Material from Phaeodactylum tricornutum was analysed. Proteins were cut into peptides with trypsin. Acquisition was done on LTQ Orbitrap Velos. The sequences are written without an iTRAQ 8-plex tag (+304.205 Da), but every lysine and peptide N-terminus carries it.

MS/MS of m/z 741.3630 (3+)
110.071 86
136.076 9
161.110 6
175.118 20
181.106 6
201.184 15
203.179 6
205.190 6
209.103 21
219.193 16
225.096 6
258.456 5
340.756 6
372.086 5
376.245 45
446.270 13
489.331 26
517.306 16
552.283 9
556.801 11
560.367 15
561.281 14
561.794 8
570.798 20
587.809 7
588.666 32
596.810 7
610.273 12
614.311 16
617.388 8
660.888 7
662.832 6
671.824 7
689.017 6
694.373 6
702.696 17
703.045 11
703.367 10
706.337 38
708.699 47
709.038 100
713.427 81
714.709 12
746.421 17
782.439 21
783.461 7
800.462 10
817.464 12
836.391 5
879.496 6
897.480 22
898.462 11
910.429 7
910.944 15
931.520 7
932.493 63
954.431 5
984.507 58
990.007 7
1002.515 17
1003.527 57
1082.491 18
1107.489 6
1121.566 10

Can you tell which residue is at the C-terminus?
The residue is arginine (R).

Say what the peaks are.
ion	m/z
y1 +R	175.118
y4 +GTI	446.270
y5 +A	517.306
y7 +PV	713.427
y10 +SDS(+79.97)	1082.491
y11++ +H	610.273
b1 +A	376.245
b2 +L	489.331
b3 +A	560.367
b4 +G	617.388
b6 +EA	817.464
b7 +D	932.493
b8 +A	1003.527
b9++ +H	570.798
b10++ +S	614.311
b11++ +D	671.824
y8-H3PO4	782.439
y9-H3PO4	897.480
y10-H3PO4	984.507
y11-H3PO4	1121.566
y11-H3PO4++	561.281
y12-H3PO4++	596.810
b9-H2O++	561.794
b12-H3PO4++	706.337
precursor-H3PO4+++	708.699
internal AH-CO	181.106
internal AH	209.103
internal HS	225.096
immonium H	110.071
precursor-H3PO4+++ M+1	709.038

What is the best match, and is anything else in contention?
ALAGEADAHSDS(+79.97)PVAGTIR (secure)

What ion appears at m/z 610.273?
mz=610.273; ion=y11++; description=the last 11 residues (HSDSPVAGTIR), charge 2+

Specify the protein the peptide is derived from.
Probable methylthioribulose-1-phosphate dehydratase (PHATRDRAFT_31147, B7GDY8), residues 372 to 390.

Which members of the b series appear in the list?
b1, b2, b3, b4, b6, b7, b8, b9, b10 and b11.

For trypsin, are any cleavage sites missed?
None.